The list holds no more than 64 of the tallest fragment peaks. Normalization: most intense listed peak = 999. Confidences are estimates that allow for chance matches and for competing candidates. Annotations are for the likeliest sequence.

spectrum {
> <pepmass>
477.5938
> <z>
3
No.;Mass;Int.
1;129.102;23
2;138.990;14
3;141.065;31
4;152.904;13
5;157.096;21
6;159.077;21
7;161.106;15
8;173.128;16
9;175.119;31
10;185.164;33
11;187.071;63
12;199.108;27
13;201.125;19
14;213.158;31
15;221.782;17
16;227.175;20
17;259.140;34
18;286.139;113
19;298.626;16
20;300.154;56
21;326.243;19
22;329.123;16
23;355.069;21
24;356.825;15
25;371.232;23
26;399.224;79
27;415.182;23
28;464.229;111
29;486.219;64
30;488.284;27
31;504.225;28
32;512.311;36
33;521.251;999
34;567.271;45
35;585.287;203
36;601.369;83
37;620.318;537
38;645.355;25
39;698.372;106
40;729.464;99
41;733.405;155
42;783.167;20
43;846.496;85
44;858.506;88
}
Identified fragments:
175.12,y1 +R
464.23,y4 +GMT
521.25,y5 +G
620.32,y6 +V
733.41,y7 +L
846.50,y8 +L
187.07,b2 +AD
300.15,b3 +I
486.22,b5 +GE
585.29,b6 +V
698.37,b7 +L
259.14,y2-NH3
504.23,y5-NH3
567.27,b6-H2O
159.08,a2
129.10,internal VG-CO
157.10,internal VG
185.16,internal VL-CO
213.16,internal VL
227.18,internal LL
286.14,internal DIG
326.24,internal VLL
399.22,internal IGEV
415.18,internal DIGE
Match: ADIGEVLLVGGMTR (prob. 0.99)
Modified residues: none | Molecular formula: C61H107N17O20S | Precursor error: -0.2 ppm | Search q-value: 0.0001 | Organism: Trichoplusia ni | Residues whose order the peaks leave open: A1-D2, G4-E5, G11-T13

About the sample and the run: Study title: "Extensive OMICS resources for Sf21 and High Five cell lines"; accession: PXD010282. The study's record names Spodoptera frugiperda and Trichoplusia ni. The sample: strain: High Five; material: cells; extract: tryptic peptides, high pH reversed-phase prefractionated; method: MaxQuant Andromeda peak list, HCD FTMS. Cleaved with trypsin. Peaks come from MaxQuant's processed lists, in which most multiply charged fragments are given as 1+.